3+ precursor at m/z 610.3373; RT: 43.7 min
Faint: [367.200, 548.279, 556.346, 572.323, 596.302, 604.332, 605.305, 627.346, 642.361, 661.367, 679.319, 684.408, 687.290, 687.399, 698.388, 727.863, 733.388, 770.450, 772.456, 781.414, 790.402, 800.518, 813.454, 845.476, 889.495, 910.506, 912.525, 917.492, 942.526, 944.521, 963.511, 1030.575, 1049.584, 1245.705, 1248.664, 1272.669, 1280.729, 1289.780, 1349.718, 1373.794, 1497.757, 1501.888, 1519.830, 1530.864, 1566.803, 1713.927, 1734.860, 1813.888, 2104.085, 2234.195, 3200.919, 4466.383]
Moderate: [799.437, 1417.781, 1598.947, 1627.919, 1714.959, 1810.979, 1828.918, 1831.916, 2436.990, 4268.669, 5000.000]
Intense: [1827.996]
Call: DDPKKPVHLTAFIGYK
Confidence in the match: toss-up
Next best: DDPKKPVHLTAFLGYK (toss-up)
Observed mass: 1827.990 Da
Peak identities for the first candidate: 367.200 [y3], 604.332 [precursor-H2O^3+], 627.346 [y5], 687.399 [y12^2+], 698.388 [y6], 781.414 [y7-H2O], 799.437 [y7], 889.495 [a8], 912.525 [y8], 917.492 [b8], 1030.575 [b9], 1049.584 [y9], 1245.705 [y11], 1349.718 [b12], 1373.794 [y12], 1501.888 [y13], 1519.830 [b14], 1598.947 [y14]

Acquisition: Organism of origin: Adineta vaga. Proteins were proteolysed with trypsin. MS instrument: timsTOF Pro.